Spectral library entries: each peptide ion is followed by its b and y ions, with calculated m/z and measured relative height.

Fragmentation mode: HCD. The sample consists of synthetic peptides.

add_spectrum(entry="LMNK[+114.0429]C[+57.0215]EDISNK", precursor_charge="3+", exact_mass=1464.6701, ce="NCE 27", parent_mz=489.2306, mz=[131.081, 147.113, 231.140, 245.132, 261.156, 301.160, 348.188, 359.175, 381.175, 433.190, 445.697, 461.272, 503.210, 554.259, 559.752, 576.299, 601.313, 603.268, 611.280, 676.800, 705.341, 865.372, 890.386, 1005.413, 1107.510], intensity=[16, 17, 2, 25, 20, 7, 74, 6, 2, 10, 4, 45, 7, 49, 5, 79, 10, 8, 100, 65, 53, 57, 3, 13, 5], label=["y2++", "y1+", "y4++", "b2+", "y2+", "b4++", "y3+", "b3+", "b5++", "y7++", "b6++", "y4+", "b7++", "y8++", "b8++", "y5+", "b4+", "b9++", "y9++", "y10++", "y6+", "y7+", "b6+", "b7+", "y8+"])

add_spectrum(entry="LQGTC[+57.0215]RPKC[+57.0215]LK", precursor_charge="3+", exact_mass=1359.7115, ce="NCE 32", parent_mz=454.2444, mz=[147.113, 242.150, 260.197, 420.228, 481.257, 531.781, 560.292, 607.810, 624.321, 645.375, 801.476, 961.507, 1101.529, 1119.576], intensity=[10, 8, 6, 7, 3, 5, 100, 4, 34, 6, 1, 2, 1, 1], label=["y1+", "b2+", "y2+", "y3+", "y7++", "y8++", "y9++", "b10++", "y10++", "y5+", "y6+", "y7+", "b9+", "y9+"])

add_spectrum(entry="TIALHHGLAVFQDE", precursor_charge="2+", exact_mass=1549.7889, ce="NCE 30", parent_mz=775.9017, mz=[148.060, 215.139, 263.087, 286.176, 391.146, 422.245, 457.764, 507.298, 536.319, 538.214, 580.832, 633.317, 644.862, 668.836, 673.378, 702.375, 708.320, 725.378, 730.399, 843.484, 914.521, 1013.589, 1015.484, 1152.543, 1160.657, 1288.716, 1336.664], intensity=[38, 32, 34, 23, 63, 14, 86, 76, 15, 42, 26, 10, 19, 7, 24, 37, 4, 4, 14, 34, 70, 100, 7, 21, 44, 8, 12], label=["y1+", "b2+", "y2+", "b3+", "y3+", "b8++", "b9++", "b10++", "b5+", "y4+", "b11++", "y11++", "b12++", "y12++", "b6+", "b13++", "y6+", "y13++", "b7+", "b8+", "b9+", "b10+", "y9+", "y10+", "b11+", "b12+", "y12+"])

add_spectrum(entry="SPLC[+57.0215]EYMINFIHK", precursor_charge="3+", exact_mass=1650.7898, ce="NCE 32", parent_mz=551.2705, mz=[147.113, 185.092, 272.666, 284.172, 298.176, 329.687, 386.229, 397.256, 451.749, 458.207, 544.324, 587.249, 597.802, 658.367, 677.818, 734.360, 750.313, 771.451, 782.886, 881.353, 902.492, 994.437, 1065.555, 1194.598, 1354.628], intensity=[17, 25, 3, 73, 10, 9, 9, 24, 5, 11, 33, 37, 1, 100, 10, 6, 60, 48, 2, 27, 19, 3, 13, 7, 1], label=["y1+", "b2+", "y4++", "y2+", "b3+", "y5++", "y6++", "y3+", "y7++", "b4+", "y4+", "b5+", "y9++", "y5+", "y10++", "y11++", "b6+", "y6+", "y12++", "b7+", "y7+", "b8+", "y8+", "y9+", "y10+"])

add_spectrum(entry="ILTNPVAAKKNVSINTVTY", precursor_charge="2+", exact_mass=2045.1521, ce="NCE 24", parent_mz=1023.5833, mz=[782.464, 832.988, 882.523, 910.499, 933.046, 1249.763], intensity=[14, 29, 100, 14, 57, 14], label=["b15++", "b16++", "b17++", "y17++", "b18++", "b12+"])

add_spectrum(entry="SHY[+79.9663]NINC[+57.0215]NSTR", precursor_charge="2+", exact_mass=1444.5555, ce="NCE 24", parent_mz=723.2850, mz=[175.119, 225.098, 363.199, 468.128, 477.242, 485.168, 582.171, 637.272, 679.769, 695.255, 751.315, 809.298, 864.399, 978.442, 1221.472], intensity=[7, 94, 6, 29, 6, 3, 17, 19, 28, 47, 56, 15, 16, 33, 100], label=["y1+", "b2+", "y3+", "b3+", "y4+", "b7++", "b4+", "y5+", "y10++", "b5+", "y6+", "b6+", "y7+", "y8+", "y9+"])

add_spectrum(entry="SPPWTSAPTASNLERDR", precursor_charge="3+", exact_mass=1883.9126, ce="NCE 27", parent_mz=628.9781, mz=[175.119, 185.092, 282.145, 468.224, 579.797, 615.315, 658.831, 709.355, 802.395, 850.921], intensity=[4, 18, 3, 2, 5, 3, 12, 22, 16, 100], label=["y1+", "b2+", "b3+", "b4+", "y10++", "y11++", "y12++", "y13++", "y14++", "y15++"])

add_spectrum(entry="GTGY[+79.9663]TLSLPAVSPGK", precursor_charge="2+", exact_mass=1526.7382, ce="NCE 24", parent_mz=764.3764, mz=[204.134, 301.187, 388.219, 459.128, 487.287, 558.325, 560.175, 655.377, 673.259, 685.342, 735.866, 760.291, 768.461, 855.493, 873.375, 968.578, 1041.465, 1069.625, 1140.534, 1227.566, 1312.655, 1369.676], intensity=[2, 29, 57, 14, 5, 3, 5, 100, 8, 8, 2, 7, 23, 31, 21, 15, 2, 21, 15, 6, 2, 1], label=["y2+", "y3+", "y4+", "b4+", "y5+", "y6+", "b5+", "y7+", "b6+", "y13++", "y14++", "b7+", "y8+", "y9+", "b8+", "y10+", "b10+", "y11+", "b11+", "b12+", "y12+", "y13+"])

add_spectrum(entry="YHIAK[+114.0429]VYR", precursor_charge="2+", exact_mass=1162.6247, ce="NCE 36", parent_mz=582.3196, mz=[175.119, 301.130, 338.182, 414.214, 437.251, 485.251, 500.788, 679.389, 750.426, 826.457, 863.510, 1000.569], intensity=[11, 83, 5, 14, 6, 1, 21, 11, 78, 1, 100, 4], label=["y1+", "b2+", "y2+", "b3+", "y3+", "b4+", "y7++", "y4+", "y5+", "b6+", "y6+", "y7+"])

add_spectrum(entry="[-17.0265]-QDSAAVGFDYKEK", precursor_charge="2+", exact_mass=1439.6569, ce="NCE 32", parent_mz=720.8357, mz=[147.113, 227.066, 276.155, 314.098, 385.135, 404.250, 415.208, 443.719, 456.173, 493.253, 528.772, 555.241, 564.290, 567.314, 612.262, 682.341, 829.409, 886.430, 985.499, 1056.536, 1294.559], intensity=[5, 1, 6, 19, 100, 12, 1, 3, 58, 4, 6, 6, 1, 16, 5, 10, 7, 71, 27, 23, 1], label=["y1+", "b2+", "y2+", "b3+", "b4+", "y3+", "y6++", "y7++", "b5+", "y8++", "y9++", "b6+", "y10++", "y4+", "b7+", "y5+", "y6+", "y7+", "y8+", "y9+", "b12+"])

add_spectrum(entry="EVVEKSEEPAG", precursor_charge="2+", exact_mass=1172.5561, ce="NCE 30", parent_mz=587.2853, mz=[147.076, 229.118, 244.129, 328.187, 373.172, 457.229, 465.724, 473.230, 502.214, 514.251, 589.246, 672.356, 717.341, 801.399, 846.384, 930.441, 945.452], intensity=[5, 43, 100, 5, 3, 4, 1, 4, 1, 2, 1, 1, 14, 4, 23, 23, 39], label=["y2+", "b2+", "y3+", "b3+", "y4+", "b4+", "b8++", "y9++", "y5+", "b9++", "y6+", "b6+", "y7+", "b7+", "y8+", "b8+", "y9+"])